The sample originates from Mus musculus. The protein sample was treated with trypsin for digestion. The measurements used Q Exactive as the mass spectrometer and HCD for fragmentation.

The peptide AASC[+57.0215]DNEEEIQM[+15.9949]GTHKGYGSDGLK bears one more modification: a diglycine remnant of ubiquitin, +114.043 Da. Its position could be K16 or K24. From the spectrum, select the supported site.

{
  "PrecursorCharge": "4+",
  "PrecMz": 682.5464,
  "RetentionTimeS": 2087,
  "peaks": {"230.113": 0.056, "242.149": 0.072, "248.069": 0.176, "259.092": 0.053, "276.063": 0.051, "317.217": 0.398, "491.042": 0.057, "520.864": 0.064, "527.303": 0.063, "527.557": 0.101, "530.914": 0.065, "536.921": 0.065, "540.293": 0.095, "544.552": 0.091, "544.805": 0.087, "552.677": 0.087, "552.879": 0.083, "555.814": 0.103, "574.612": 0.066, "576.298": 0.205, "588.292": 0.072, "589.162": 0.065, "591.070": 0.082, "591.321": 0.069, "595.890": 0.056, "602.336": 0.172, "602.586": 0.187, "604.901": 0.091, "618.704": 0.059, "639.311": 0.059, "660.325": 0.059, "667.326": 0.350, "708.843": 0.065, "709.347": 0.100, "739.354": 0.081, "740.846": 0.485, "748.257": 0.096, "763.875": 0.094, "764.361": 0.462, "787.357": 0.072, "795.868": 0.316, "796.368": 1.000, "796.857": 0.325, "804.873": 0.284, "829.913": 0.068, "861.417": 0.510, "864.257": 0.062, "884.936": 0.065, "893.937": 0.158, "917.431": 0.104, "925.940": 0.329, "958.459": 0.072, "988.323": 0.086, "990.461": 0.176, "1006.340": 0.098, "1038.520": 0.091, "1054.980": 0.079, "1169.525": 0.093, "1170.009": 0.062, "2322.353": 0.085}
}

The site is K16, and the peptide is written AASC[+57.0215]DNEEEIQM[+15.9949]GTHK[+114.0429]GYGSDGLK. Evidence: y3+ at 317.217, y6+ at 576.298 and y7+ at 739.354. Fits K16. Does not fit K24.

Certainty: 0.99
Fragment annotation: 230.113 [b3+] | 242.149 [int IQ] | 248.069 [int SC[+57.0215]] | 259.092 [int EE] | 276.063 [int C[+57.0215]D] | 317.217 [y3+] | 536.921 [y14+++] | 574.612 [y15+++] | 576.298 [y6+] | 588.292 [y10++] | 667.326 [y12++] | 708.843 [y13-CH4SO++] | 709.347 [y13-CH4SO++ isotope] | 739.354 [y7+] | 740.846 [y13++] | 748.257 [b7+] | 795.868 [y14-H2O++] | 804.873 [y14++] | 861.417 [y15++] | 893.937 [y16-CH4SO++] | 917.431 [y16-NH3++] | 925.940 [y16++] | 958.459 [y17-CH4SO++] | 988.323 [b9-H2O+] | 990.461 [y17++] | 1006.340 [b9+] | 1038.520 [y9+] | 1054.980 [y18++] | 1169.525 [y20++]